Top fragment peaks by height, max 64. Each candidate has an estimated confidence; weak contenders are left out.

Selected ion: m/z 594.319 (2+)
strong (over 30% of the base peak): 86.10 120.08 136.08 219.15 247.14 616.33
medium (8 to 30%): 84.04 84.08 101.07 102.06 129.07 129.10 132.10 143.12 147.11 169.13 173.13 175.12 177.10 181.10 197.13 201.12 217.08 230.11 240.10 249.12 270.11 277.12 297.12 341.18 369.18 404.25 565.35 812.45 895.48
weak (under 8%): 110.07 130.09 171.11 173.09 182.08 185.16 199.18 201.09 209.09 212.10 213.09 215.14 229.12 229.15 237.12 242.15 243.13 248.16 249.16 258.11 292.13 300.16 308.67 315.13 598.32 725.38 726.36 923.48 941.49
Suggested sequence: VFEPVPDGVTK
Reliability: almost certain, 99%
Competing matches: none close
Chemical formula: C55H86N12O17 | Explained intensity: 47% | Bond coverage: 5 of 10 | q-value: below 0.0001 | Protein match: RNA helicase (dhx9, A0A8M1P3F9) | Position in protein: 704-714 | Order not shown by the fragments: V1-F2, P4-V5, P6-D7, G8-T10
Ions assigned: 147.11 is y_1 +K, 404.25 is y_4 +GVT, 616.33 is y_6 +PD, 308.67 is y_6 2+, 812.45 is y_8 +PV, 941.49 is y_9 +E, 247.14 is b_2 +VF, 129.10 is y_1-H2O, 130.09 is y_1-NH3, 598.32 is y_6-H2O, 300.16 is y_6-NH3 2+, 923.48 is y_9-H2O, 219.15 is a_2, 270.11 is int PDG, 369.18 is int VPDG, 84.04 is E-H2O immonium, 84.08 is K-NH3 immonium, 102.06 is E immonium, 120.08 is F immonium

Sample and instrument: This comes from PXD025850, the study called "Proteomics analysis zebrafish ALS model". The sample was sourced from Danio rerio. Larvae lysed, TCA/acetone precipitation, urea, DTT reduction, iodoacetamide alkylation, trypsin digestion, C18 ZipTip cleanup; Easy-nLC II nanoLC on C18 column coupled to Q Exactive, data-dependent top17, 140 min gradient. Sample details: material: whole larvae; time: 6 days post fertilization. Proteins were cut into peptides with trypsin. Analysis was carried out on Q Exactive.